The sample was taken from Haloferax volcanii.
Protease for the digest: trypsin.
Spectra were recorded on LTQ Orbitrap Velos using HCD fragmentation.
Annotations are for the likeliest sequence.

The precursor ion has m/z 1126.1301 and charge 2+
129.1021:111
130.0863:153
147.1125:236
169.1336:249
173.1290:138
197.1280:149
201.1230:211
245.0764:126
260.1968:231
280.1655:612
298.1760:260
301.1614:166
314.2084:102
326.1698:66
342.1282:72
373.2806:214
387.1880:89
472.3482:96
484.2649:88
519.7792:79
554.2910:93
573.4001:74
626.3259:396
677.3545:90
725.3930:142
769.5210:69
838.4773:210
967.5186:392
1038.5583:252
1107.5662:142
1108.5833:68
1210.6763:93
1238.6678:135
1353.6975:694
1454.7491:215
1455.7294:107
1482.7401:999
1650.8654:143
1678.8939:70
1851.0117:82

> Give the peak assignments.
  147.1125 y1
  260.1968 y2
  373.2806 y3
  472.3482 y4
  573.4001 y5
  769.5210 y7
  301.1614 b3
  626.3259 b6
  725.3930 b7
  838.4773 b8
  967.5186 b9
  1038.5583 b10
  519.7792 b10^2
  1238.6678 b12
  1353.6975 b13
  677.3545 b13^2
  1482.7401 b14
  129.1021 y1-H2O
  130.0863 y1-NH3
  554.2910 b11-H2O^2
  1210.6763 a12
  1454.7491 a14
  169.1336 internal PV-CO
  173.1290 internal SL-CO
  197.1280 internal PV
  201.1230 internal SL
  245.0764 internal DE
  280.1655 internal PVT-H2O
  298.1760 internal PVT
  314.2084 internal TVL
  326.1698 internal PLD
  342.1282 internal DEP
  387.1880 internal ASLD

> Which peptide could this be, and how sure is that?
SGRPLDVLEASLDEPVTVLLK - 99%

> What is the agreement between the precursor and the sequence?
Expected m/z 1126.1308; deviation -0.7 ppm.

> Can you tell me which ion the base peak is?
Ion: b14. m/z: 1482.7401. Corresponds to the first 14 residues (SGRPLDVLEASLDE), charge 1+.